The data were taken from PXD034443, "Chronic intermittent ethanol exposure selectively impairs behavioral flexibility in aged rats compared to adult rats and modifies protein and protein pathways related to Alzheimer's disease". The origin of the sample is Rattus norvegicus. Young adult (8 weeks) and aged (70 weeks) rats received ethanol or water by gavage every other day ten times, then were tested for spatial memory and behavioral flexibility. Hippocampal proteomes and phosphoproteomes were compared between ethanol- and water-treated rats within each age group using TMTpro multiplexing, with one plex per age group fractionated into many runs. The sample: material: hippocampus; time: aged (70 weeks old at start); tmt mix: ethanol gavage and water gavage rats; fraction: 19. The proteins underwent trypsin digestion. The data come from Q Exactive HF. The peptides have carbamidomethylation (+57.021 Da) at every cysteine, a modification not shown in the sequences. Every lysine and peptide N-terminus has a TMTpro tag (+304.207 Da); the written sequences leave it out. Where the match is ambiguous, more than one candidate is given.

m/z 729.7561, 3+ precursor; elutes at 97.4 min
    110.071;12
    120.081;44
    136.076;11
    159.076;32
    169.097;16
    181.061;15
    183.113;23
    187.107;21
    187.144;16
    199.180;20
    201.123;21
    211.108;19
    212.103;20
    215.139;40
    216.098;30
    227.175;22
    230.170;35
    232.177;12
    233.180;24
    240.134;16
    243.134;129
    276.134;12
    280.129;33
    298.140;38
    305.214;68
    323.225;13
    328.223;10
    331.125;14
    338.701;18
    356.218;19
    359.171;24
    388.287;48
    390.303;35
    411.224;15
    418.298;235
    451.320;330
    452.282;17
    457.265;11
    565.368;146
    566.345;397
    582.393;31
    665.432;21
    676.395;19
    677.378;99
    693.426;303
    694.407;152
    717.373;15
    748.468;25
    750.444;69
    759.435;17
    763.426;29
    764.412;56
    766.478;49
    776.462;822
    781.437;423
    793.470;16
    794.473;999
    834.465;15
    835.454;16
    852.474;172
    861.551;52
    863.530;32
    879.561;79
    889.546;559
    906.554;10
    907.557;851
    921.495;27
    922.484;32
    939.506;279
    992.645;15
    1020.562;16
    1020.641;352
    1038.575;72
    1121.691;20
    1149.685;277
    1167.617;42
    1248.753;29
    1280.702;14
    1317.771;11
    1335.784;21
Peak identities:
- 451.320: y1 +K
- 566.345: y2 +D
- 694.407: y3 +Q
- 781.437: y4 +S
- 852.474: y5 +A
- 939.506: y6 +S
- 1038.575: y7 +V
- 1167.617: y8 +E
- 1280.702: y9 +L
- 418.298: b1 +I
- 565.368: b2 +F
- 693.426: b3 +Q
- 794.473: b4 +T
- 907.557: b5 +L
- 1020.641: b6 +L
- 1149.685: b7 +E
- 1248.753: b8 +V
- 1335.784: b9 +S
- 677.378: y3-17
- 338.701: y3-18(2+)
- 763.426: y4-18
- 764.412: y4-17
- 834.465: y5-18
- 835.454: y5-17
- 921.495: y6-18
- 922.484: y6-17
- 1020.562: y7-18
- 676.395: b3-17
- 776.462: b4-18
- 889.546: b5-18
- 1317.771: b9-18
- 390.303: a1
- 665.432: a3
- 766.478: a4
- 879.561: a5
- 992.645: a6
- 1121.691: a7
- 159.076: internal SA
- 169.097: internal VS-18
- 187.107: internal VS
- 187.144: internal TL-28
- 199.180: internal LL-28
- 215.139: internal TL
- 216.098: internal SQ
- 227.175: internal LL
- 243.134: internal LE
- 276.134: internal FQ
- 328.223: internal TLL
- 331.125: internal SQD
- 356.218: internal LLE
- 457.265: internal TLLE
- 120.081: imm(F)
- 305.214: intact tag
Candidate peptides:
* IFQTLLEVSASQDK (99%)
Modified residues: only the fixed ones; Precursor mass error: +1.0 ppm; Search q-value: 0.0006; Protein: DENN domain-containing protein 11 (Dennd11, Q0PGW2); Position in protein: 400-413; Taxon: Rattus norvegicus; Measured neutral mass: 2186.246 Da